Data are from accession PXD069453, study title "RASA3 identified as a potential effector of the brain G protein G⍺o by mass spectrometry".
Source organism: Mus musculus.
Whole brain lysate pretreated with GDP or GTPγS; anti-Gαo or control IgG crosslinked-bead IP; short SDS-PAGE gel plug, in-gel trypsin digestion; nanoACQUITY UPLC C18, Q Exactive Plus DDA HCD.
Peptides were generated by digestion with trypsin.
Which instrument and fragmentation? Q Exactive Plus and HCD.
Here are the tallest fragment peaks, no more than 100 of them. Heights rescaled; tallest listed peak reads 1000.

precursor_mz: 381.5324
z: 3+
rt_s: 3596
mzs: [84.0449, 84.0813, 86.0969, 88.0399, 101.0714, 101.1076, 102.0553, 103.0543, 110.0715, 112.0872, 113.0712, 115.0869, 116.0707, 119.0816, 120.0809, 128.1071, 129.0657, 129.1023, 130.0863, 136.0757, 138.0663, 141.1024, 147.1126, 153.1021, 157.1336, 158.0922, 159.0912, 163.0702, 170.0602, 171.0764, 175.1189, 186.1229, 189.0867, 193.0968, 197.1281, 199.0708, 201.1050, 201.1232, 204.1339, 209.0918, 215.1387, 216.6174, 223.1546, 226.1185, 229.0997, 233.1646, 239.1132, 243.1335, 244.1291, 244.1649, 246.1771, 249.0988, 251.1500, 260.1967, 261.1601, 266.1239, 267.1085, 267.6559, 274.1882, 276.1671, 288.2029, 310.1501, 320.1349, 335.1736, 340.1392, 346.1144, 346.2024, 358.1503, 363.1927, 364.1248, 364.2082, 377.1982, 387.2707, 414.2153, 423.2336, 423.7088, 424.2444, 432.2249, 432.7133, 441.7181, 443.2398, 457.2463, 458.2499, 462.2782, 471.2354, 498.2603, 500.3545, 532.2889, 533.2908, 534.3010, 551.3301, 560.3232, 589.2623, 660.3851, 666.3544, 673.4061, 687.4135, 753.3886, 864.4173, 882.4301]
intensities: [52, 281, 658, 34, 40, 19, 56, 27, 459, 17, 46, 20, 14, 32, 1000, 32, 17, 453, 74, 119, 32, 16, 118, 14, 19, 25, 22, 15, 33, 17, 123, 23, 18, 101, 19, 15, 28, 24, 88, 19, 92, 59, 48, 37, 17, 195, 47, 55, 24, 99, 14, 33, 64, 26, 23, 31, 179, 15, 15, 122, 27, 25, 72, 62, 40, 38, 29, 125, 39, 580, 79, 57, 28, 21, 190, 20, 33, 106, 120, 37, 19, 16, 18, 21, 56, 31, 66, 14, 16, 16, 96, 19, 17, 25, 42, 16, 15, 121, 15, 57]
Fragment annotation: y1 +R (175.1189), y2 +T (276.1671), y3 +F (423.2336), y4 +K (551.3301), y5 +D (666.3544), y6 +S (753.3886), y6 2+ (377.1982), y7 +E (882.4301), y7 2+ (441.7181), y8 2+ +I (498.2603), b2 +FI (261.1601), y1-NH3 (158.0922), y4-NH3 (534.3010), y4-NH3 2+ (267.6559), y7-H2O (864.4173), y7-H2O 2+ (432.7133), a2 (233.1646), imm. E-H2O (84.0449), imm. K-NH3 (84.0813), imm. L/I (86.0969), imm. D (88.0399), imm. K (101.1076), imm. E (102.0553), imm. R-NH3 (112.0872), imm. F (120.0809)
Ranked matches:
1. FIESDKFTR	high, 99%
Formula: C52H79N13O16; Calculated mass: 1141.5768 Da; Precursor error: -1.2 ppm; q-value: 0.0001; Species: Mus musculus; Stretches of unproven order: none